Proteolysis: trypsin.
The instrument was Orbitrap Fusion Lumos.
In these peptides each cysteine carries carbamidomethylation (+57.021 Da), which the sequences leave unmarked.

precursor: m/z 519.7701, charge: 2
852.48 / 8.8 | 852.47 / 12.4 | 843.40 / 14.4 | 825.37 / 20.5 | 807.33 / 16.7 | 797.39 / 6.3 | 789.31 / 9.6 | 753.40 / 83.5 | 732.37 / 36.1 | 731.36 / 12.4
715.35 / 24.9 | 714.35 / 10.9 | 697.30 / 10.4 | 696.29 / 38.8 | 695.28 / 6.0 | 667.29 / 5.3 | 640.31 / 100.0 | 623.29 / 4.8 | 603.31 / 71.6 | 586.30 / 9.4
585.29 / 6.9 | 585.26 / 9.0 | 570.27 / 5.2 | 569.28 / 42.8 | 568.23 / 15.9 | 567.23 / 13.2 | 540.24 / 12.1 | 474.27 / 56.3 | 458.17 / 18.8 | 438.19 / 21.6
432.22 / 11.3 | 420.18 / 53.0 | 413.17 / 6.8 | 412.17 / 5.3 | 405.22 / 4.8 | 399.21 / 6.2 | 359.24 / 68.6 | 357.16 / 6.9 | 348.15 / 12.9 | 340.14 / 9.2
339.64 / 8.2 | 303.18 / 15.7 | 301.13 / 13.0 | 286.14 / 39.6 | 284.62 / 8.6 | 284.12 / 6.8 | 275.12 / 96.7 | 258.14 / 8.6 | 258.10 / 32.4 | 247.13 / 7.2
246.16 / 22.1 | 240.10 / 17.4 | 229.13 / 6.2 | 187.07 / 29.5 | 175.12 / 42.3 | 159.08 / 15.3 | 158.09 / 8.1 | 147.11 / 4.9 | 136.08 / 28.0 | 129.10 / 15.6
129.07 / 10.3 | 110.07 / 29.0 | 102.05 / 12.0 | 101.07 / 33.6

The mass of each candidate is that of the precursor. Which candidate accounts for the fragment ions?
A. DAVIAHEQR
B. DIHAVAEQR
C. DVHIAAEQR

Answer A: DAVIAHEQR.

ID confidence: confident
Explained peaks:
y1: 175.12
y2: 303.18
y3: 432.22
y4: 569.28
y5: 640.31
y6: 753.40
y7: 852.47
b2: 187.07
b3: 286.14
y1-NH3: 158.09
y5-NH3: 623.29
a2: 159.08
a3: 258.14
Imm-Q: 101.07
Imm-E: 102.05
Imm-H: 110.07